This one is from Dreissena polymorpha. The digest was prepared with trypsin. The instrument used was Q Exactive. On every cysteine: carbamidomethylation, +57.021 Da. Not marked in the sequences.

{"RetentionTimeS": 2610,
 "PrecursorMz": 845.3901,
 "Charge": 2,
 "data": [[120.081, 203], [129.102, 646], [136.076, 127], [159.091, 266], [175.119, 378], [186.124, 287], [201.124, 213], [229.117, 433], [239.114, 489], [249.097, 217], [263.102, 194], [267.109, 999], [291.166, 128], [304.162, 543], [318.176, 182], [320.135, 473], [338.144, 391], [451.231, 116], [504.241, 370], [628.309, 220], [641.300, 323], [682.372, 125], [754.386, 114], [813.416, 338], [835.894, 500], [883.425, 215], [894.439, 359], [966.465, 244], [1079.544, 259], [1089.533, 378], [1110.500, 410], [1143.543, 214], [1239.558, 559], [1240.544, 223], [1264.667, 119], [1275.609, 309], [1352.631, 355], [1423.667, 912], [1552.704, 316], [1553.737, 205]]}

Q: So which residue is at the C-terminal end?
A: Arginine, symbol R.

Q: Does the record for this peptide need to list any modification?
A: None to report.

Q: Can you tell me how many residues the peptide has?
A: A total of 14 residues.

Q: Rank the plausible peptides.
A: HEAIETDINAYEER - 99%

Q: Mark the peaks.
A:
| m/z | ion |
|---|---|
| 267.109 | b2 |
| 1423.667 | y12 |
| 1239.558 | y10 |
| 304.162 | y2 |
| 239.114 | a2 |
| 320.135 | b3-H2O |
| 229.117 | internal DI |
| 1110.500 | y9 |
| 338.144 | b3 |
| 175.119 | y1 |
| 894.439 | y7 |
| 1352.631 | y11 |
| 1552.704 | y13 |
| 1240.544 | b11-NH3 |
| 249.097 | b2-H2O |
| 201.124 | internal DI-CO |
| 136.076 | immonium Y |
| 451.231 | b4 |

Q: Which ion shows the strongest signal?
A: Identity of m/z 267.109: b2 - the first 2 residues (HE), charge 1+.

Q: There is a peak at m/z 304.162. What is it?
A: The m/z 304.162 peak is y2, meaning the last 2 residues (ER), charge 1+.